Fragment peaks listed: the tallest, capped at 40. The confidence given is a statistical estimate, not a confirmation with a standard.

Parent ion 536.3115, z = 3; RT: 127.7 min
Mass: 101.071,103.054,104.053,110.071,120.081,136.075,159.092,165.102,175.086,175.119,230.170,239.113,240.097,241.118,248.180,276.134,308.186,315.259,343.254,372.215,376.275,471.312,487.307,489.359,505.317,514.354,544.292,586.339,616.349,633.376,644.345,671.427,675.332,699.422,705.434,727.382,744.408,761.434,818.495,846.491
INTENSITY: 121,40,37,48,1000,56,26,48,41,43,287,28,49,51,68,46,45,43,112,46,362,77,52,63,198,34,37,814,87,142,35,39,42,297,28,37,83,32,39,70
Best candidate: [TMT6plex]-LQDLFQQEK[TMT6plex]
Confidence: very strong, 99%
Modified residues: a TMT 6/10/11-plex tag on the N-terminus and a TMT 6/10/11-plex tag on K9
Calculated monoisotopic mass: 1605.9132 Da
Precursor error: -0.3 ppm
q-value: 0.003
From protein: 1-phosphatidylinositol 3-phosphate 5-kinase (Pikfyve, Q9Z1T6)
Location: 1507-1515
Neutral mass: 1605.913 Da
Residues whose order the peaks leave open: none
Labelled peaks:
101.07,imm(Q)
120.08,imm(F)
230.17,tag ion
276.13,internal FQ
308.19,y3-H2O++
315.26,a1+
343.25,b1+
372.22,y4-H2O++
376.28,y1+
471.31,b2+
487.31,y2-H2O+
505.32,y2+
586.34,b3+
616.35,y3-NH3+
633.38,y3+
671.43,a4+
699.42,b4+
744.41,y4-NH3+
761.43,y4+
818.50,a5+
846.49,b5+

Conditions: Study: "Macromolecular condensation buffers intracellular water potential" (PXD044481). Sample source (organism): Mus musculus. Sample conditions: material: primary lung fibroblasts; tmt channels: control, hypoosmotic, hyperosmotic, low temperature, high temperature (duplicates) mixed in one run. The digest was prepared with trypsin. Measured on Q Exactive (HCD).